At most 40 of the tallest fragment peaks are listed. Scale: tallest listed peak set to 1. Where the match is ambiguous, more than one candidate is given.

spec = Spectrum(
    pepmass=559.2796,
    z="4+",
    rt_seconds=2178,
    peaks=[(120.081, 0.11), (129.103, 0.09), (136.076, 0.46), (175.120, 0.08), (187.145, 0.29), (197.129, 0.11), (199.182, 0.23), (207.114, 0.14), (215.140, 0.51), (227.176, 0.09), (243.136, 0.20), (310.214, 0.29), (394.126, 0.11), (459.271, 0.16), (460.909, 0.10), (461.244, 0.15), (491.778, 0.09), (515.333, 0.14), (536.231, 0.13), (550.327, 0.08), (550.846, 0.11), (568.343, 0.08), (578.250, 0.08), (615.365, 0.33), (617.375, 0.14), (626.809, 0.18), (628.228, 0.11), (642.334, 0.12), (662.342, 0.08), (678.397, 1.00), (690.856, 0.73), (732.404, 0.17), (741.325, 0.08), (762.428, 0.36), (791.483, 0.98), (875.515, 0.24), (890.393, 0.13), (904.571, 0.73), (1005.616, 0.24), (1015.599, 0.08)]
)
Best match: YAYDDLLPWDHIDAGVSRK (fairly confident)
Chemical formula: C102H148N26O31
Precursor mass error: +4.0 ppm
Explained intensity: 27%
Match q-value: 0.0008
Protein: Radical SAM family uncharacterized protein (SAMN02745219_01483, A0A1M6FIS1)
Residues: 554-572
Peak identities: 617.38 y6, 732.40 y7, 491.78 y9 2+, 642.33 y11 2+, 690.86 y12 2+, 460.91 y12 3+, 628.23 b5, 129.10 y1-H2O, 207.11 a2, 394.13 internal YDD, 536.23 internal PWDH, 136.08 immonium Y, 461.24 y12 3+ 13C
Another precursor seems to contribute: LTIIYNIIR/2 at m/z 559.85, with 175.12 y1, 215.14 b2, 515.33 y4, 678.40 y5, 791.48 y6, 904.57 y7, 1005.62 y8

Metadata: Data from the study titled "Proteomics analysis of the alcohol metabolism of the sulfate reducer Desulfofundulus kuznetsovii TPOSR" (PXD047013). Biological source: Desulfofundulus sp. TPOSR. Conditions of this sample: strain: TPOSR (DSM 110707); genome: GCF_011393055.1; material: cells; treatment: lactate (20 mM) as electron donor; time: mid-exponential phase. The sample was digested using trypsin. Spectra were acquired by HCD fragmentation; the instrument was Orbitrap Exploris 480.